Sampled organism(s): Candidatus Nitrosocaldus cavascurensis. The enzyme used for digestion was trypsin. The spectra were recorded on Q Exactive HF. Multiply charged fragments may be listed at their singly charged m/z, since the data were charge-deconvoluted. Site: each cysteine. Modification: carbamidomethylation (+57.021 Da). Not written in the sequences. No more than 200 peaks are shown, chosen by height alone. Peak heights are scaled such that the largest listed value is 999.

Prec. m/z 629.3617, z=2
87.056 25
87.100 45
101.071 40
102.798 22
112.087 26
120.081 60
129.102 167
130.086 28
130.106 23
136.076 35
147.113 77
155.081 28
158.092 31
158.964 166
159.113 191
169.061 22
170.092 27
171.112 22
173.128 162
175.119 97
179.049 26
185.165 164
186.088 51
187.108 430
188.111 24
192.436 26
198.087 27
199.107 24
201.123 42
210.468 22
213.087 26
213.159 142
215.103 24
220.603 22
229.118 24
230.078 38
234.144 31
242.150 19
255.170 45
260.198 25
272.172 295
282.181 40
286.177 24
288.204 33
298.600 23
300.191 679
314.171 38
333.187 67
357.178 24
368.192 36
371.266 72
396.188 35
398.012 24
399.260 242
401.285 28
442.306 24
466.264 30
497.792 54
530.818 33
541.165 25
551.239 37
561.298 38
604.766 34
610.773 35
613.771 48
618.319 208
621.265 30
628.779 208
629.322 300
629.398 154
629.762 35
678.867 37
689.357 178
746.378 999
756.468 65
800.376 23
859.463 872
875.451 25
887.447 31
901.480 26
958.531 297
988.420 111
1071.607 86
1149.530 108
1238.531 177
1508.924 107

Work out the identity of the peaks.
ion	m/z
Imm-R-NH3	112.087
y1-NH3	158.092
a2	159.113
int. IG	171.112
y1	175.119
int. VL-CO	185.165
int. GAG	186.088
b2	187.108
b2 M+1	188.111
int. VE-CO	201.123
int. VL	213.159
int. VE	229.118
int. IGA	242.150
b3-H2O	282.181
b3	300.191
y3	333.187
int. AGVE	357.178
a4	371.266
b4	399.260
y5	561.298
y6	618.319
y7	689.357
y8	746.378
y9	859.463
y10	958.531
y11	1071.607

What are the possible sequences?
SVLVIGAGVEGTR
Conf.: confident